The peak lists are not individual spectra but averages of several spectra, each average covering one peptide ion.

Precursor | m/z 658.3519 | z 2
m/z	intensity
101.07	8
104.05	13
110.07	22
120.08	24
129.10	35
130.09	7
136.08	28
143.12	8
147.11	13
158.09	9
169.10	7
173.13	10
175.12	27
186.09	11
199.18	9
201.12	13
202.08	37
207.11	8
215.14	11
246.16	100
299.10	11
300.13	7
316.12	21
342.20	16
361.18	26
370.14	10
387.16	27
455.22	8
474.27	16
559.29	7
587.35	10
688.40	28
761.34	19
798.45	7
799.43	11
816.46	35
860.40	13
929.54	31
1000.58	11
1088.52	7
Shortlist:
#1 SNNALQTIIN[Deamidated]AR	almost certain, 99%
Formula: C54H94N18O20; Intensity explained: 65%; Backbone bonds with an ion: 10 of 11; From protein: Cytosine deaminase (codA, P25524); Protein positions: 2-13; Stretches of unproven order: S1-N2
Peak labels:
175.12,y1
246.16,y2
361.18,y3
474.27,y4
587.35,y5
688.40,y6
816.46,y7
929.54,y8
1000.58,y9
202.08,b2
316.12,b3
387.16,b4
158.09,y1-NH3
798.45,y7-H2O
799.43,y7-NH3
299.10,b3-NH3
370.14,b4-NH3
186.09,internal NA
215.14,internal TI
300.13,internal NNA
342.20,internal IIN[Deamidated]
101.07,Q immonium

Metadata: This sample is of Escherichia coli origin. Peptides were fragmented with HCD.